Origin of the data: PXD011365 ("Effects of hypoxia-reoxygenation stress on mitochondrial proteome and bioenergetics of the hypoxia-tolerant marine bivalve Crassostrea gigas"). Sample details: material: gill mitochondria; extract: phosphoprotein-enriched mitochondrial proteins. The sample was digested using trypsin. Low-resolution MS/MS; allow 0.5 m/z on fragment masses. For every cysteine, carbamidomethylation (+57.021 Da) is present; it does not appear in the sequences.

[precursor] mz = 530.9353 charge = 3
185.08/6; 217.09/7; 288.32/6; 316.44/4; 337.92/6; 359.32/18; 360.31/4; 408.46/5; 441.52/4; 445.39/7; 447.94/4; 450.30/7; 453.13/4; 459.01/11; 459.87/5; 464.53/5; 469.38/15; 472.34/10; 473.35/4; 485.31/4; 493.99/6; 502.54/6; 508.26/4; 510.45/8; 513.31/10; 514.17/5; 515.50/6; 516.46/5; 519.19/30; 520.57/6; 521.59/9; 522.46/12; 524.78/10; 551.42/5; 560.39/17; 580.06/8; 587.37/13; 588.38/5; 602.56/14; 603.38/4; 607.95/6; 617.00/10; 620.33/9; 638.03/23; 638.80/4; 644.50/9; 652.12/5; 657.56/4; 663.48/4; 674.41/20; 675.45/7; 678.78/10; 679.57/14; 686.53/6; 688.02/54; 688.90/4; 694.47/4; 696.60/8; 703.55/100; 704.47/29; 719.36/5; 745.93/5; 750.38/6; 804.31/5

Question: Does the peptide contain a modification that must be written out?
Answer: No modification to report.

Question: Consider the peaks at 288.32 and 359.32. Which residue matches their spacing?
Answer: The step is 71.00; alanine (A) has residue mass 71.04 and matches it.

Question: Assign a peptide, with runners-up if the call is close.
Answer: TDSENKELSDLALR
Confidence: 99%

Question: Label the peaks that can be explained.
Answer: [(217.09, "b_2"), (288.32, "y_2"), (359.32, "y_3"), (360.31, "y_3 iso1"), (472.34, "y_4"), (473.35, "y_4 iso1"), (519.19, "a_5"), (560.39, "b_10 2+"), (587.37, "y_5"), (588.38, "y_5 iso1"), (617.00, "b_11 2+"), (644.50, "y_11 2+"), (674.41, "y_6"), (688.02, "y_12 2+"), (804.31, "b_7")]

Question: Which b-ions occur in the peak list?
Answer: b2, b7, b10 and b11.

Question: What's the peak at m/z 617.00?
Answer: m/z 617.00: b_11 2+, the first 11 residues (TDSENKELSDL), charge 2+.

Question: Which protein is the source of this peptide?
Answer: Cytoplasmic FMR1-interacting protein (CGI_10028386, K1QU34), residues 386 to 399.